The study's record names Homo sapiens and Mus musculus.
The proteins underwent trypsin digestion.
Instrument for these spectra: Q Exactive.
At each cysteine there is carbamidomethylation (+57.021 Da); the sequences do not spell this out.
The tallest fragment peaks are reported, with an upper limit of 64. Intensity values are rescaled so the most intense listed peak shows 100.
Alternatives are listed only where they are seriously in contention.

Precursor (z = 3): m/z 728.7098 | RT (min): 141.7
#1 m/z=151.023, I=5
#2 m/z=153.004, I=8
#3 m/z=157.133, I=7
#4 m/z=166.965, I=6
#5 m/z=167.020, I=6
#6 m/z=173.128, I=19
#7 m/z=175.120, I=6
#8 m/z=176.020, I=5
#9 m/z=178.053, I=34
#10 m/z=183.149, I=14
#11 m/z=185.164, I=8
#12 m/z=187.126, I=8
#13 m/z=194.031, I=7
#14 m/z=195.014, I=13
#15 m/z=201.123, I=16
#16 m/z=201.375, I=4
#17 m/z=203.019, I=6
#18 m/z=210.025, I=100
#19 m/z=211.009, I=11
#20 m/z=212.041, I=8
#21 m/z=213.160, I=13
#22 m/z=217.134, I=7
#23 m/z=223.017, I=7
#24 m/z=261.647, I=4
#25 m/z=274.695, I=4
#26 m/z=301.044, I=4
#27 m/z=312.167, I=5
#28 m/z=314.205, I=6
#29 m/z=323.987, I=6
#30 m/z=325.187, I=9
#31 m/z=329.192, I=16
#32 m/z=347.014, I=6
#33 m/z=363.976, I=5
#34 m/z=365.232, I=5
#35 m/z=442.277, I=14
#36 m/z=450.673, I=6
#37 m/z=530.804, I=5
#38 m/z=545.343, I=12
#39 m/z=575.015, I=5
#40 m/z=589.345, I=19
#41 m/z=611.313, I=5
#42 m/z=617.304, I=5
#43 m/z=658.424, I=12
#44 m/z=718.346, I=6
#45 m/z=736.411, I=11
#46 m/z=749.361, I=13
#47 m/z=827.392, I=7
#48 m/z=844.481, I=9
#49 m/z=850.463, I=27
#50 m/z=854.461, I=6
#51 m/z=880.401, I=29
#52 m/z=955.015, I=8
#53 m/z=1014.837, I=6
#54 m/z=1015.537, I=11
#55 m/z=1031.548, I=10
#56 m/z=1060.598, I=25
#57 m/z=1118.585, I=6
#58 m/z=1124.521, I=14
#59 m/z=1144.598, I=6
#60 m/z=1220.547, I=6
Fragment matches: y1 +R (175.12), y3 +PG (329.19), y4 +L (442.28), y5 +F (589.35), y6 +F (736.41), y7 +N (850.46), y9 +PL (1060.60), y9 2+ (530.80), b6 (749.36), b7 +M (880.40), b9 +PF (1124.52), y3-NH3 (312.17), internal PLN (325.19)
Peptide matches:
1) KWYAEAMPFPLNFFLPGR | confident, 99%
Formula: C108H150N24O23S | Calculated mass: 2183.1026 Da | Order taken from the database: K1-A6, P8-F9, P10-L11, P16-G17